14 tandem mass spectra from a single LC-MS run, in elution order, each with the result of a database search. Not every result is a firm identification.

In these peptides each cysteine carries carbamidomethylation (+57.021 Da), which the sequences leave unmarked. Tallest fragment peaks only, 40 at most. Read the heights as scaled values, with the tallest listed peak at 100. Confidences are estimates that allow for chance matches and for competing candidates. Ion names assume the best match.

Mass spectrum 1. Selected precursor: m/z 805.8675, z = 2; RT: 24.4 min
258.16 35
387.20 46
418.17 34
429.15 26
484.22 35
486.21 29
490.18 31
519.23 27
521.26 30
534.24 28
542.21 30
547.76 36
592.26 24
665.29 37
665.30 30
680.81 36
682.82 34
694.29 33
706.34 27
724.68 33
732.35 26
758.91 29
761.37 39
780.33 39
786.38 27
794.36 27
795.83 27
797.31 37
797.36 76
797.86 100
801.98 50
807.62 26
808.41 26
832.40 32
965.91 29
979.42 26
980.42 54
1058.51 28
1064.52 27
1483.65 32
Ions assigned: [(797.86, "precursor-NH3++ isotope"), (797.36, "precursor-NH3++"), (387.20, "b3-H2O"), (761.37, "y6"), (258.16, "b2-H2O"), (832.40, "y7"), (665.30, "b5"), (519.23, "y4"), (979.42, "b8")]
Possible identities:
1. KFEEMNAELEENK (confidence 90%)

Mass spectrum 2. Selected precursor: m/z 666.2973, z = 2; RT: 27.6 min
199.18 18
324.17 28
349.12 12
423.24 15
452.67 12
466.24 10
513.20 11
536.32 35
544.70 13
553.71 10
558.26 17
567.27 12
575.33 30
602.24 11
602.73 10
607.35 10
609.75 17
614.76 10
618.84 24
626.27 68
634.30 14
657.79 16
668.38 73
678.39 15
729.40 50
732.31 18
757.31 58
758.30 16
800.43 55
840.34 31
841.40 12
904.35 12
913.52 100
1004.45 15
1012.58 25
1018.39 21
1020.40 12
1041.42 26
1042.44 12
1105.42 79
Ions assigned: [(1105.42, "y8"), (626.27, "y4"), (757.31, "y5"), (840.34, "y6-CH4SO"), (1041.42, "y8-CH4SO"), (1018.39, "y7"), (199.18, "a2"), (609.75, "y9++"), (558.26, "b5-NH3"), (657.79, "precursor-NH3++"), (634.30, "precursor-CH4SO++"), (544.70, "y8-NH3++"), (904.35, "y6"), (349.12, "int(SNM[Oxidation])"), (452.67, "y6++"), (466.24, "y3")]
Possible identities:
1. LLSNM[Oxidation]MCQYR (confidence 99%)

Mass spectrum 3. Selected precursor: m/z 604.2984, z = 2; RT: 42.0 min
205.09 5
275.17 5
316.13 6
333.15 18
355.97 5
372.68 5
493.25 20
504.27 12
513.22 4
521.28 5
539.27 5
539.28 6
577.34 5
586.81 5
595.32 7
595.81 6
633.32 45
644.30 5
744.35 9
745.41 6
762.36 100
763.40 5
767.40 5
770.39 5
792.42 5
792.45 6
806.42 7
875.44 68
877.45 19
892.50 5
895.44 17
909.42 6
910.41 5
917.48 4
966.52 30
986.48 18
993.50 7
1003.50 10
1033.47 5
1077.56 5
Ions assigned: [(875.44, "y7"), (333.15, "b3"), (316.13, "b3-NH3"), (1033.47, "b9")]
Possible identities:
1. GKM[Oxidation]ETLEIDR (confidence 60%)

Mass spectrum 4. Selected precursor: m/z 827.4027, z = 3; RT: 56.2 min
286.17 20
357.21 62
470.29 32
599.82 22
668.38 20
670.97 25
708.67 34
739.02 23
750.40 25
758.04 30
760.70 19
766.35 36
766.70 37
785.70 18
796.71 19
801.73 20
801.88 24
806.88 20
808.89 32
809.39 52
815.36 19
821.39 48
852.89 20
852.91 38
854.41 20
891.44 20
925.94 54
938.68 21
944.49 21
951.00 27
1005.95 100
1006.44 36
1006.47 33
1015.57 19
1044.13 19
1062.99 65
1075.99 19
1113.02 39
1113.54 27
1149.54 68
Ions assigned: [(1005.95, "y17++"), (357.21, "b4"), (925.94, "y16++"), (809.39, "y14++ isotope"), (821.39, "precursor-H2O+++"), (1113.02, "y19++"), (808.89, "y14++"), (470.29, "b5"), (944.49, "y8"), (286.17, "int(IAT)")]
Possible identities:
1. AIATLCFSPAHETHLFTASYDK (confidence 90%)

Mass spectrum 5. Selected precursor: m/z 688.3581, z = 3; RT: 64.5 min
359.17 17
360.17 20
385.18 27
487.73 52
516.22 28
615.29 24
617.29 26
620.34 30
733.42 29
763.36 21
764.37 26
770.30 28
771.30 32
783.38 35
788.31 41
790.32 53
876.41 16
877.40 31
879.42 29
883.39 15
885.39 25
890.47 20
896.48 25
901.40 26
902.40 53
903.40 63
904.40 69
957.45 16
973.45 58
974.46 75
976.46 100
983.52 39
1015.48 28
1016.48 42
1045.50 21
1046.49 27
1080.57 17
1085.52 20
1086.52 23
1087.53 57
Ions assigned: [(983.52, "b9"), (783.38, "b7"), (620.34, "y5"), (733.42, "y6"), (896.48, "b8"), (1080.57, "b10")]
Possible identities:
1. DKIPEEALSPSYLTVCLK (confidence 90%)

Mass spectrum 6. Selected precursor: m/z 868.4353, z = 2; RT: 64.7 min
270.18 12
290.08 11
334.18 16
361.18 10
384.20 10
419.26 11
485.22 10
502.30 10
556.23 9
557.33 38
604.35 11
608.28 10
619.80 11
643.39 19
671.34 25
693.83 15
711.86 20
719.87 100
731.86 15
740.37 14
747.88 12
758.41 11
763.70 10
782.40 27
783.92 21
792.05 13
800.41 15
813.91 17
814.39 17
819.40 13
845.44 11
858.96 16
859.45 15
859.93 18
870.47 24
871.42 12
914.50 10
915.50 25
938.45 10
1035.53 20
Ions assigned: [(557.33, "y5"), (1035.53, "y9"), (859.93, "precursor-NH3++"), (859.45, "precursor-H2O++")]
Possible identities:
1. LEGSGSGLDSYLPELAK (confidence 60%)

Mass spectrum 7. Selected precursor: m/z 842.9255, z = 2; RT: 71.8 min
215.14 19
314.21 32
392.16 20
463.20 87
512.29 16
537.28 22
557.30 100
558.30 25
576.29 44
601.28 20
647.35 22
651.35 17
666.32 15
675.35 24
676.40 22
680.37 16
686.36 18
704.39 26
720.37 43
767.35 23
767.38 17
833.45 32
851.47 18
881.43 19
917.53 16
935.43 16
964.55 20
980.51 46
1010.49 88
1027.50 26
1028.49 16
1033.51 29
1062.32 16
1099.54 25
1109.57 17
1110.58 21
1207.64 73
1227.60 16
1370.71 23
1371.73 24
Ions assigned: [(1010.49, "y9"), (463.20, "b4"), (576.29, "b5"), (675.35, "b6"), (647.35, "y12++"), (537.28, "y4"), (1110.58, "y10 isotope"), (392.16, "b3"), (1109.57, "y10"), (512.29, "b5-CH4SO")]
Possible identities:
1. MIM[Oxidation]ALVSDSALFNTR (confidence 60%)
2. M[Oxidation]IMALVSDSALFNTR (confidence 25%)

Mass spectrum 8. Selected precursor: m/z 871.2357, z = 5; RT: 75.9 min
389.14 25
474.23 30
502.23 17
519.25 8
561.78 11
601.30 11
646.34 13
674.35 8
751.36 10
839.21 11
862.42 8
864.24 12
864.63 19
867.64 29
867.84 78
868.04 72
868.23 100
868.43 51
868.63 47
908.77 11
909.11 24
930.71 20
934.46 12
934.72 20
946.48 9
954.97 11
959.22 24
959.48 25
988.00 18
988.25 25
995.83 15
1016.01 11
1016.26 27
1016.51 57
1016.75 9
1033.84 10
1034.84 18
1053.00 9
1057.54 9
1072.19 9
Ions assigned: [(868.23, "precursor-NH3^5 2nd isotope"), (867.84, "precursor-NH3^5"), (868.04, "precursor-NH3^5 isotope"), (868.43, "precursor-NH3^5 3rd isotope"), (867.64, "precursor-H2O^5"), (389.14, "b3-NH3"), (909.11, "y24+++ isotope"), (502.23, "b4-NH3"), (646.34, "y5"), (561.78, "y9++"), (908.77, "y24+++"), (601.30, "b5-NH3"), (1033.84, "y27+++"), (946.48, "y25+++"), (519.25, "b4")]
Possible identities:
1. QYNIVGLHTNIDFLLNLSGHPEFEAGNVHTDFIPQHHK (confidence 60%)

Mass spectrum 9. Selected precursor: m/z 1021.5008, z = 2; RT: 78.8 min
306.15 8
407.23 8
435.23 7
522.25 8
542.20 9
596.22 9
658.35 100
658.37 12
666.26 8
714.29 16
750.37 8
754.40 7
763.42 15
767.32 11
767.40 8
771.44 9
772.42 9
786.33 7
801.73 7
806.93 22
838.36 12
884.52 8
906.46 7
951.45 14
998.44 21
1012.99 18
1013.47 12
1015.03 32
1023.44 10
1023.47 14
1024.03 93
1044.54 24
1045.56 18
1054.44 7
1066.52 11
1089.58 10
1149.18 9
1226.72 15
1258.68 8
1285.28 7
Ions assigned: [(658.35, "y6"), (1044.54, "y9"), (998.44, "b9"), (1012.99, "precursor-NH3++"), (714.29, "b6"), (767.32, "b7-H2O"), (542.20, "b4"), (771.44, "y7"), (884.52, "y8"), (754.40, "y7-NH3")]
Possible identities:
1. SFCFATANVCLLPDSLAR (confidence 90%)

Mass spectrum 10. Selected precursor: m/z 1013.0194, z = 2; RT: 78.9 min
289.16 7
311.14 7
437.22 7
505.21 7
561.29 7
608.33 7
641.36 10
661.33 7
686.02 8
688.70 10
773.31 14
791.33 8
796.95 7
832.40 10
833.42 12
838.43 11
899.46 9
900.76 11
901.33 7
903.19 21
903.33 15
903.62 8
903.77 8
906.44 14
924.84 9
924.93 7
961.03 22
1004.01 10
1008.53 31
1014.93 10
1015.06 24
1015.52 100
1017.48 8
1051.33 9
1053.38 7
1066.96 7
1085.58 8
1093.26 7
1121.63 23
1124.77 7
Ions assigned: [(1008.53, "y9"), (1121.63, "y10"), (773.31, "b8-H2O"), (838.43, "y7"), (1004.01, "precursor-H2O++"), (791.33, "b8"), (1017.48, "b10"), (608.33, "y5")]
Possible identities:
1. EGTIGDM[Oxidation]AILGITESFQVK (confidence 90%)

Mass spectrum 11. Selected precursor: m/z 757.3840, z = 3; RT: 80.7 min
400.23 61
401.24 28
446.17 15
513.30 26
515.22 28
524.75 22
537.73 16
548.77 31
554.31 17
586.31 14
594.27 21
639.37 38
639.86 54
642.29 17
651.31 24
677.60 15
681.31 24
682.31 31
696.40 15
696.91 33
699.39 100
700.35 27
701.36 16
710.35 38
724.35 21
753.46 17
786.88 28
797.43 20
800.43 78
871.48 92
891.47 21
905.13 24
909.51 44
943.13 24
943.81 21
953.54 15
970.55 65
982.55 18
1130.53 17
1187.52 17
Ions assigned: [(699.39, "y5"), (871.48, "y7"), (800.43, "y6"), (970.55, "y8"), (400.23, "y3"), (700.35, "b12++"), (594.27, "b10++"), (1187.52, "b10"), (554.31, "b5"), (642.29, "b11-NH3++"), (537.73, "b9++")]
Possible identities:
1. VHGFLMNDCLLVATWLPQR (confidence 90%)

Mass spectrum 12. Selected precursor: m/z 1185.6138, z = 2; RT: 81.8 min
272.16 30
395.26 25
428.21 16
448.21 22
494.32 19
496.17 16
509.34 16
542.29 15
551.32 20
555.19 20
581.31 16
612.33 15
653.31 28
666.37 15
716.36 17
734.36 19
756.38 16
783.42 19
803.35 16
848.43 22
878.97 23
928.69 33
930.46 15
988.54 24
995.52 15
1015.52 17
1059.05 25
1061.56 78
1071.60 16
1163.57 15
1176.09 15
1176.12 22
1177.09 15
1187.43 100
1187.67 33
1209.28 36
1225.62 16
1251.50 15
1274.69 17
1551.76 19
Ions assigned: [(1061.56, "y9"), (272.16, "a3"), (783.42, "b7"), (1015.52, "b9-H2O"), (930.46, "y8-H2O"), (1177.09, "precursor-NH3++")]
Possible identities:
1. IDALQLEYSYLLTSQLESQR (confidence 60%)

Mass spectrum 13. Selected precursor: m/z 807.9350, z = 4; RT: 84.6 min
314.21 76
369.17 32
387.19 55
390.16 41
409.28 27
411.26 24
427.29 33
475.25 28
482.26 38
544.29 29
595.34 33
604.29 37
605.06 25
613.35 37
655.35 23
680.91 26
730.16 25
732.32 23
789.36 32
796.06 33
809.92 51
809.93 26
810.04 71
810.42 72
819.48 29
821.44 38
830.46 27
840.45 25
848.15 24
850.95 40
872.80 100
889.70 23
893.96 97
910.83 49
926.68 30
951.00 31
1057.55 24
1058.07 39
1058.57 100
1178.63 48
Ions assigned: [(872.80, "y22+++"), (893.96, "y15++"), (314.21, "int(LSI)"), (387.19, "b4"), (1178.63, "y20++"), (482.26, "b5-H2O"), (604.29, "int(PYEIT)"), (613.35, "b6"), (427.29, "int(LSII)"), (595.34, "b6-H2O"), (840.45, "y21+++"), (411.26, "int(SIIP)")]
Possible identities:
1. GELSIIPYEITLLSPCLHMLPHLHFGLK (confidence 60%)

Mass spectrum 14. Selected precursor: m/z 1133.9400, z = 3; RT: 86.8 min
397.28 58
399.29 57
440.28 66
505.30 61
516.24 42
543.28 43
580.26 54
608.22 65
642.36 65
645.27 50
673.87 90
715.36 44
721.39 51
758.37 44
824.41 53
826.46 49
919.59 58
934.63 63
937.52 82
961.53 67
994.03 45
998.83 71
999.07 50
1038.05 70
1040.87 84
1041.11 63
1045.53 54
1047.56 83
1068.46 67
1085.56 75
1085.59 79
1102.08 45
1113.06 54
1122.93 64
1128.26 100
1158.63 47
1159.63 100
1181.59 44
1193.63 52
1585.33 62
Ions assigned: [(1128.26, "precursor-NH3+++"), (1085.56, "y10"), (642.36, "y6"), (505.30, "y5"), (397.28, "b4"), (1193.63, "b21++"), (994.03, "b17++")]
Possible identities:
1. GLLIQDAHFHQLLCLLNSQIASVWHGTLSK (confidence 60%)

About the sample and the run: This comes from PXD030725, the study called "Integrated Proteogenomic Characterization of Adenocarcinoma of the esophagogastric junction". Derived from Homo sapiens. Conditions of this sample: material: esophagogastric junction tissue. Digestion of the proteins employed trypsin. Analysis was carried out on autoflex.